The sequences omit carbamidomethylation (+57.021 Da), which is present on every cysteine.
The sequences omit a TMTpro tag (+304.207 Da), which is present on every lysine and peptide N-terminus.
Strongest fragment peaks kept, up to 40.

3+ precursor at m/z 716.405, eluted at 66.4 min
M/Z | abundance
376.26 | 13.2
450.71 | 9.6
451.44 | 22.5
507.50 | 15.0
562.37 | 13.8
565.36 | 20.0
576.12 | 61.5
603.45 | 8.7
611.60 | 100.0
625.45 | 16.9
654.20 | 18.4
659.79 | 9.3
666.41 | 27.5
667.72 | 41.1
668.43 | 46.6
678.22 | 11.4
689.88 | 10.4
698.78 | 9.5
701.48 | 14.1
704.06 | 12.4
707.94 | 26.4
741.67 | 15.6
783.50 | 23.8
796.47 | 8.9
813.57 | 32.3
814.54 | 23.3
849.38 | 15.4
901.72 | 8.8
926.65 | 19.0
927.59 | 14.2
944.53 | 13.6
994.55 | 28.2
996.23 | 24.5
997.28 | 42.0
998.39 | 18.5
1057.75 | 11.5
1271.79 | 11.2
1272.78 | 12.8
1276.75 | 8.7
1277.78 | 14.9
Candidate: QAVHCIHAIFTNK (99%)
Intensity explained: 46%
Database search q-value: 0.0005
Taxon: Homo sapiens
Residues whose order the peaks leave open: Q1-V3, H4-C5
Fragment matches:
450.71: b5^2
451.44: y1
507.50: b6^2
565.36: y2
576.12: b7^2
603.45: b3
611.60: b8^2
666.41: y3
667.72: b9^2
741.67: b10^2
796.47: y4-NH3
813.57: y4
926.65: y5
927.59: y5 isotope

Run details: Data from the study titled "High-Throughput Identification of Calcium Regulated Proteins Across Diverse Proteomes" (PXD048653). The sample comes from Homo sapiens. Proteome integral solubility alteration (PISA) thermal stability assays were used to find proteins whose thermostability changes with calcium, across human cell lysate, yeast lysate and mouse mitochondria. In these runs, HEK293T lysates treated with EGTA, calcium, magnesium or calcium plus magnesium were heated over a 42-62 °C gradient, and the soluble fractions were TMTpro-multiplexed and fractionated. Recorded for this sample: strain: HEK293T; material: cell lysate, soluble fraction after heating; treatment: thermal gradient 42-62 °C (PISA); fraction: 3. Proteolytic enzyme: trypsin. Instrument used: Orbitrap Eclipse. Fragmentation used: CID. Expect fragment mass errors of up to 0.5 m/z.